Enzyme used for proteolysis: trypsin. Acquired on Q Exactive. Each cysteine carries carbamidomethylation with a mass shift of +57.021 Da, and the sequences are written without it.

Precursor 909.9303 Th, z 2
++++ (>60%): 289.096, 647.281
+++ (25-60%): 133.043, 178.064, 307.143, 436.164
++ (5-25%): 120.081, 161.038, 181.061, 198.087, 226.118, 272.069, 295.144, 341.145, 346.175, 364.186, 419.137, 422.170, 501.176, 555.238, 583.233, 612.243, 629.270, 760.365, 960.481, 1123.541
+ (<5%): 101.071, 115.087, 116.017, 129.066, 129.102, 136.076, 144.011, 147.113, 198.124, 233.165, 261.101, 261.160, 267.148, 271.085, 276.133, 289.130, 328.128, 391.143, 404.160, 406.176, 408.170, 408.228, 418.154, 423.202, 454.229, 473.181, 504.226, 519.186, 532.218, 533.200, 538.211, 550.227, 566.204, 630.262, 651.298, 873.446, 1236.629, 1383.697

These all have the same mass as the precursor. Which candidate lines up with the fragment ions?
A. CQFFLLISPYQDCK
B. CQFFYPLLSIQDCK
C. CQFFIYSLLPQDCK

Choose C, CQFFIYSLLPQDCK. Looking at matched b and y ions, we get 10 for A, 9 for B and 14 for C.

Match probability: 0.99
Peak assignments: 101.07 (imm(Q)), 120.08 (imm(F)), 129.10 (y1-H2O+), 133.04 (a1+), 136.08 (imm(Y)), 147.11 (y1+), 198.12 (internal-PQ-CO), 226.12 (internal-PQ), 233.17 (internal-FI-CO), 261.10 (a2+), 261.16 (internal-FI), 267.15 (internal-FF-CO), 271.09 (b2-H2O+), 272.07 (b2-NH3+), 276.13 (internal-QF), 289.10 (b2+), 295.14 (internal-FF), 307.14 (y2+), 341.15 (internal-PQD), 346.18 (internal-IYS-H2O), 364.19 (internal-IYS), 404.16 (y3-H2O+), 408.17 (a3+), 408.23 (internal-FFI), 418.15 (b3-H2O+), 419.14 (b3-NH3+), 422.17 (y3+), 423.20 (internal-QFF), 436.16 (b3+), 454.23 (internal-LPQD), 501.18 (internal-PQDC), 532.22 (y4-H2O+), 533.20 (y4-NH3+), 550.23 (y4+), 555.24 (a4+), 566.20 (b4-NH3+), 583.23 (b4+), 629.27 (y5-H2O+), 647.28 (y5+), 760.37 (y6+), 873.45 (y7+), 960.48 (y8+), 1123.54 (y9+), 1236.63 (y10+), 1383.70 (y11+)